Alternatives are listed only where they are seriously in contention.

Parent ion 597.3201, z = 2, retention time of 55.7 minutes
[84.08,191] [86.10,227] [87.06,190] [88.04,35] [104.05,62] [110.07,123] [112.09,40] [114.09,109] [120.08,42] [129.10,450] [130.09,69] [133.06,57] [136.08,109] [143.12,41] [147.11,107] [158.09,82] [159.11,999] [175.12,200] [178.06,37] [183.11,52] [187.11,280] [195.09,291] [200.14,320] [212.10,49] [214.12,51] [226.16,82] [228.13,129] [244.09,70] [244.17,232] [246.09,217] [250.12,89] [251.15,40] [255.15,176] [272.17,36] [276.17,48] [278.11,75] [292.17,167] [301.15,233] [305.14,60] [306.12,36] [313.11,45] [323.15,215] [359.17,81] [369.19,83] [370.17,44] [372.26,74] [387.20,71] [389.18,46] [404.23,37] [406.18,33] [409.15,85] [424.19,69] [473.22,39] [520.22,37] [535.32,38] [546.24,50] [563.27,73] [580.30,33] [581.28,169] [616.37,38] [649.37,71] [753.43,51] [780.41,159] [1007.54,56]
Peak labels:
147.11 y1 +K
244.17 y2 +P
372.26 y3 +K
535.32 y4 +Y
649.37 y5 +N
780.41 y6 +M
1007.54 y8 +NI
187.11 b2 +SV
301.15 b3 +N
129.10 y1-H2O
130.09 y1-NH3
226.16 y2-H2O
159.11 a2
359.17 int NIM
409.15 int MNY
473.22 int NIMN
84.08 imm K-NH3
86.10 imm L/I
87.06 imm N
104.05 imm M
136.08 imm Y
Sequence: SVNIMNYKPK
Reliability: 0.99
Also possible: none in contention
Molecular formula: C53H88N14O15S
Error: -1.5 ppm
Intensity explained: 50%
Bond coverage: 8 of 9
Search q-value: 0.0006
Neutral mass: 1192.626 Da
Residues the ladder does not order: S1-V2

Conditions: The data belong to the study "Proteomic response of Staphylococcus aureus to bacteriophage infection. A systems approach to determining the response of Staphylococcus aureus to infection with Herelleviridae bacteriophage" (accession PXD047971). The material is from Staphylococcus aureus. Experimental condition: strain: SA191REV (sequence type 239); material: cells; medium: LB. Digest: trypsin. Source instrument: Q Exactive HF.